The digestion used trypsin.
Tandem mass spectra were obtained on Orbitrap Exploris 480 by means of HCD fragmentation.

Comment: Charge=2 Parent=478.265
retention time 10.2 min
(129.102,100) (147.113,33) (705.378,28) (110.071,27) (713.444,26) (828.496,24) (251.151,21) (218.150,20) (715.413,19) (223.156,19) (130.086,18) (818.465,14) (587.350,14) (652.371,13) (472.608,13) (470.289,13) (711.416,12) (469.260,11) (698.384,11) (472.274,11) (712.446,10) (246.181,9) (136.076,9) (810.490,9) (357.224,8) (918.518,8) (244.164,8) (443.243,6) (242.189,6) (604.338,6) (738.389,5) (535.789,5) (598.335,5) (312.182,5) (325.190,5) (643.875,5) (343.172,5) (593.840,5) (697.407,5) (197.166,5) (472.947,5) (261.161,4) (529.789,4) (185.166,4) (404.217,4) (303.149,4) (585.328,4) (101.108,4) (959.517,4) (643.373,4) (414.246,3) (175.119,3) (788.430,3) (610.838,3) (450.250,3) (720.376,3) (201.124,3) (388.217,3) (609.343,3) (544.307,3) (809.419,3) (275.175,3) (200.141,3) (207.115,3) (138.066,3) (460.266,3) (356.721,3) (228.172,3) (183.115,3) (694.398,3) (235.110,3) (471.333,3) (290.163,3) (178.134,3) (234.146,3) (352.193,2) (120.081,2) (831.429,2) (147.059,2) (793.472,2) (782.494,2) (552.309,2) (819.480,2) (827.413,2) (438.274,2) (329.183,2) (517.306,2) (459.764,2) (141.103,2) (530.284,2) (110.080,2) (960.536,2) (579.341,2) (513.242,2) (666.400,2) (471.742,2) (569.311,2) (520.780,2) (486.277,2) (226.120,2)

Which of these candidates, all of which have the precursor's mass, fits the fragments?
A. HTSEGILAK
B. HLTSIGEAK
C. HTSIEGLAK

B, HLTSIGEAK. Matching the b and y ions to the spectrum gives 5 for A, 13 for B and 6 for C.

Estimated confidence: high
Fragment assignments: 147.113 (y1) | 218.150 (y2) | 404.217 (y4) | 517.306 (y5) | 604.338 (y6) | 705.378 (y7) | 818.465 (y8) | 251.151 (b2) | 352.193 (b3) | 552.309 (b5) | 609.343 (b6) | 738.389 (b7) | 809.419 (b8) | 129.102 (y1-H2O) | 130.086 (y1-NH3) | 200.141 (y2-H2O) | 201.124 (y2-NH3) | 329.183 (y3-H2O) | 720.376 (b7-H2O) | 223.156 (a2) | 469.260 (prec-H2O 2+) | 101.108 (Imm-K) | 110.071 (Imm-H)
Probable second peptide in the scan: KLQGNGLVK (2+, m/z 478.80): 242.189 (b2) | 246.181 (y2) | 587.350 (y6) | 598.335 (b6) | 711.416 (b7) | 715.413 (y7) | 810.490 (b8) | 828.496 (y8)